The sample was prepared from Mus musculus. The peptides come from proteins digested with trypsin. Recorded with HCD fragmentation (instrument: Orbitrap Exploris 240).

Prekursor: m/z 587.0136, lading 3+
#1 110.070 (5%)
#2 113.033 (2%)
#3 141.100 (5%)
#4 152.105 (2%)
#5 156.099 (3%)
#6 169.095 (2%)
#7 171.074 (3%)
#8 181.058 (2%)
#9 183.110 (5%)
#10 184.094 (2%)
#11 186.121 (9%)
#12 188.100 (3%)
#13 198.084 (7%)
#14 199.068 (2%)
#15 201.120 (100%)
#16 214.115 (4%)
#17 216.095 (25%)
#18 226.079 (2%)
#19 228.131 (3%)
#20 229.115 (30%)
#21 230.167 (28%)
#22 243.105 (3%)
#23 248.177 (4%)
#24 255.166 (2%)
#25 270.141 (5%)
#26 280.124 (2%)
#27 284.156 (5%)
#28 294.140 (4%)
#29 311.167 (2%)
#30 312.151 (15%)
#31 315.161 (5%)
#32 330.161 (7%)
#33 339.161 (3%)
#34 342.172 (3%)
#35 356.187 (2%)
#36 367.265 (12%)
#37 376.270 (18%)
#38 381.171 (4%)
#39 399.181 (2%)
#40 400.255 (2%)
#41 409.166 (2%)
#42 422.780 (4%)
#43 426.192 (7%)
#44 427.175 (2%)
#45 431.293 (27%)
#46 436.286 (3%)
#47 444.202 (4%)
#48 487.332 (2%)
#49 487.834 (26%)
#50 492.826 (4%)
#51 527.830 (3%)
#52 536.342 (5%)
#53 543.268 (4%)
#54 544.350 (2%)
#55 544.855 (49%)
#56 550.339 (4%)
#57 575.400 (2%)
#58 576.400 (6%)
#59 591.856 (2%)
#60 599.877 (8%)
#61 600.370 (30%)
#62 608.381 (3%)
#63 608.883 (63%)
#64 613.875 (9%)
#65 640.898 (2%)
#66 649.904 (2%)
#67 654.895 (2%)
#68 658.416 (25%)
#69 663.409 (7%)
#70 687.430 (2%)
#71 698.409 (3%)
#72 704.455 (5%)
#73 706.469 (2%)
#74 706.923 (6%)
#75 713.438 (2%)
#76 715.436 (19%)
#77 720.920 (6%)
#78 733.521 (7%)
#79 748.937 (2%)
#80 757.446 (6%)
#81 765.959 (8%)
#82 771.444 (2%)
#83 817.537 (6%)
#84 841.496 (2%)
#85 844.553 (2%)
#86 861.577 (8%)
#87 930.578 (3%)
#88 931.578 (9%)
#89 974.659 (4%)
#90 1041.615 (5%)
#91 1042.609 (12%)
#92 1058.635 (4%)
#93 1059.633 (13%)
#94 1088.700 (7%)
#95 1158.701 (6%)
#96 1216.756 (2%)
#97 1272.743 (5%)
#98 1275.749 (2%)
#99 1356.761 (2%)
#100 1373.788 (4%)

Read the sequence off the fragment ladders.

The precursor at m/z 587.0136, charge 3+, has a neutral mass of 1758.019 Da.

Series: y; read from: C-terminus; start: water plus a proton (19.018):
y1 376.270: +357.252 = K(+229.16)
y2 733.521: +357.251 = K(+229.16)
y3 861.577: +128.056 = Q
y4 974.659: +113.082 = L/I
y5 1088.700: +114.041 = N
y6 1216.756: +128.056 = Q
From the last y ion to the intact peptide (MH+): 542.27 = a stretch that the mass alone does not identify

Reading from the N-terminal end, the b series starts at a proton (1.007):
b2 229.115: +228.108 = a gap consistent with D + L/I, or E + V, or M + P
b3 330.161: +101.046 = T
b4 444.202: +114.041 = N
b5 543.268: +99.066 = V

These steps get as far as (228.108 Da)TNVQNLQK[+229.1629]K[+229.1629], leaving the gaps open. Read L as L or I.

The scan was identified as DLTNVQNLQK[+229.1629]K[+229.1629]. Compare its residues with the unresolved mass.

Gap 228.108 -> DL (228.111)
Calculated mass 1758.041 Da; observed 1758.019 Da.

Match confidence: 0.99
Peak labels:
186.121	int. NV-28
188.100	int. TN-28
198.084	int. TN-18
201.120	a2
214.115	int. NV
216.095	int. TN
228.131	int. VQ
229.115	b2
230.167	cleaved tag
243.105	int. QN
312.151	b3-18
315.161	int. TNV
330.161	b3
342.172	int. NVQ
356.187	int. QNL
367.265	y2^2
376.270	y1
422.780	y3-17^2
426.192	b4-18
427.175	b4-17
431.293	y3^2
444.202	b4
487.834	y4^2
536.342	y5-17^2
543.268	b5
544.855	y5^2
600.370	y6-17^2
608.883	y6^2
649.904	y7-17^2
658.416	y7^2
706.923	y8-17^2
713.438	int. NLQK[+229.1629]
715.436	y8^2
733.521	y2
757.446	y9-17^2
765.959	y9^2
844.553	y3-17
861.577	y3
974.659	y4
1088.700	y5
1216.756	y6